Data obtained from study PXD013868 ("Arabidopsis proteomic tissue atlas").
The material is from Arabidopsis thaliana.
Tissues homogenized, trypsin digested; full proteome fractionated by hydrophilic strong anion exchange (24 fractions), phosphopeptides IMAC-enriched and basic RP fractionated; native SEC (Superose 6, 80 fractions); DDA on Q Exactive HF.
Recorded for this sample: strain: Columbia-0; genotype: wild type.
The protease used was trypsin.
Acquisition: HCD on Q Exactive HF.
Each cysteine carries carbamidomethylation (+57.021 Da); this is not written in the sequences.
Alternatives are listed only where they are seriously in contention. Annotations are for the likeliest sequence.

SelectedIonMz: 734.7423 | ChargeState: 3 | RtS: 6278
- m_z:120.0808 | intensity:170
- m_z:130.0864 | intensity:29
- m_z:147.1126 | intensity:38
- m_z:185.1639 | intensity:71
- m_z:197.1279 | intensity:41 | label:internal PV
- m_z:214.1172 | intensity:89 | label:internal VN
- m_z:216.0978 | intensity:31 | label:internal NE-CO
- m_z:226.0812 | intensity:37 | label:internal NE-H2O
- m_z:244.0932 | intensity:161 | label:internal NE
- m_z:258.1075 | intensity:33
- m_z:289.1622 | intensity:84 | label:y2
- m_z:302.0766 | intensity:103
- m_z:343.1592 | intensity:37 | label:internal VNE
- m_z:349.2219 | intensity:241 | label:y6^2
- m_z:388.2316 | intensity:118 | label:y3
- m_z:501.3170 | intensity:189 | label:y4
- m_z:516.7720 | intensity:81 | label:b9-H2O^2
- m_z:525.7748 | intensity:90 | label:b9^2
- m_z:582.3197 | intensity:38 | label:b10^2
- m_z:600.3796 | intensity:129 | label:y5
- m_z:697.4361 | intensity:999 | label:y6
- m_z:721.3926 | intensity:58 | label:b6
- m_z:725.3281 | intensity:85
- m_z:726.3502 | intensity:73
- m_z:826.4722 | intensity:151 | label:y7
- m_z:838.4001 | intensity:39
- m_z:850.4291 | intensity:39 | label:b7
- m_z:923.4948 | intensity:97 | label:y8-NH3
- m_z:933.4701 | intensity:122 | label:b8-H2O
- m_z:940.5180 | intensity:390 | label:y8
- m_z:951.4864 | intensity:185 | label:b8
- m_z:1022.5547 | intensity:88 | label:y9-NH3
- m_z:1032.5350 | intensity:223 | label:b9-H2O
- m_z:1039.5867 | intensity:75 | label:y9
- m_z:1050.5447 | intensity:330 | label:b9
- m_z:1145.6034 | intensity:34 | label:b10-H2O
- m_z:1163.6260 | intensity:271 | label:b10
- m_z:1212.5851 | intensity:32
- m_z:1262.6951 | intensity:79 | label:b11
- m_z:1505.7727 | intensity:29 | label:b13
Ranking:
1. ELLDHLETVLVNEPVIVNR (0.99)
Modified residues: none
Calculated monoisotopic mass: 2201.2056 Da
Bond coverage: 12 of 18
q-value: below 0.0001
Order not fixed by the main ion series: E1-L6, N18-R19